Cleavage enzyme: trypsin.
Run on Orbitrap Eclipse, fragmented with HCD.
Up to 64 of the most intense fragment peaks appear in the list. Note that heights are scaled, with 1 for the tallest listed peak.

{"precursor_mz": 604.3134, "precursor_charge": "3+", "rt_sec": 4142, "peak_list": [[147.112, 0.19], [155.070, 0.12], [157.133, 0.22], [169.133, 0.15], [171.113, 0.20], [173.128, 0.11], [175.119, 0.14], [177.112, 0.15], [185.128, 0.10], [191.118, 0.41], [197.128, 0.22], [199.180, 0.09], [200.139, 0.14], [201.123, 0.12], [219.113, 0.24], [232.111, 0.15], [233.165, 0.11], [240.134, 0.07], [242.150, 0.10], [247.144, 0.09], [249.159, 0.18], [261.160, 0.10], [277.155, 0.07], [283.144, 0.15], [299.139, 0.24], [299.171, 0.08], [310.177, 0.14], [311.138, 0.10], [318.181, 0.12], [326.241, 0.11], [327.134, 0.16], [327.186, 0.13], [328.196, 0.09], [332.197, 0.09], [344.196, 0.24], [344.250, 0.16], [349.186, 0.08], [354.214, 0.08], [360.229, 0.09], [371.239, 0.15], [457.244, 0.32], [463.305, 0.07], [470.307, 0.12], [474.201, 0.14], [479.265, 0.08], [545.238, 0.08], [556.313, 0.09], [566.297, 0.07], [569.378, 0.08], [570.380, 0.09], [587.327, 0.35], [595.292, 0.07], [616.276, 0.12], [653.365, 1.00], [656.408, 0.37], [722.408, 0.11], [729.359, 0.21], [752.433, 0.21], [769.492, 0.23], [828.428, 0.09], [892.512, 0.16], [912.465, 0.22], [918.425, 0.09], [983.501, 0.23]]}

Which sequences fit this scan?
YYFIAAVAC[Carbamidomethyl]VPVFYK
P(correct): 99%

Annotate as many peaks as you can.
y1 147.112
internal AAV 242.150
a2 299.139
y2 310.177
b2 327.134
y5++ 327.186
internal FIA 332.197
internal PVF 344.196
y3 457.244
b3 474.201
y4 556.313
y5 653.365
b6 729.359
y6 752.433
b7 828.428
y7 912.465
y8 983.501